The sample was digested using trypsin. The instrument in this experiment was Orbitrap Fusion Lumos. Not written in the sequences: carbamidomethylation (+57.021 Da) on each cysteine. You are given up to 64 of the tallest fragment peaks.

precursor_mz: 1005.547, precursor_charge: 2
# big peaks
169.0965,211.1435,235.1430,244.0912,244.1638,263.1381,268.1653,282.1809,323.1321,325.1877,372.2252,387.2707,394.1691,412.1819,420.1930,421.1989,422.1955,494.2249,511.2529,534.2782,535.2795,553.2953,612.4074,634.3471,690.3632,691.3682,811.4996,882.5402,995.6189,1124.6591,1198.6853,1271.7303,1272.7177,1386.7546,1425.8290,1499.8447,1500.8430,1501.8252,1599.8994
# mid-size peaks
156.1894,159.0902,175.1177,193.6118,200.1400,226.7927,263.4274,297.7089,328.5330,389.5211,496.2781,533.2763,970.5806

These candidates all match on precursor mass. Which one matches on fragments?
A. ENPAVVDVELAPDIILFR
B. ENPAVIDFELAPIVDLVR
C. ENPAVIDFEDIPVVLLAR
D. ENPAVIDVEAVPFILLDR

ENPAVIDFELAPIVDLVR, choice B.

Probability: 99%
Interpreted peaks: [(175.1177, "y1"), (244.0912, "b2"), (268.1653, "internal PAV"), (282.1809, "internal LAP"), (323.1321, "b3-H2O"), (387.2707, "y3"), (394.1691, "b4-H2O"), (412.1819, "b4"), (494.2249, "b5-NH3"), (496.2781, "internal PAVID"), (511.2529, "b5"), (811.4996, "y7"), (882.5402, "y8"), (995.6189, "y9"), (1124.6591, "y10"), (1271.7303, "y11"), (1386.7546, "y12"), (1499.8447, "y13"), (1500.8430, "y13 M+1")]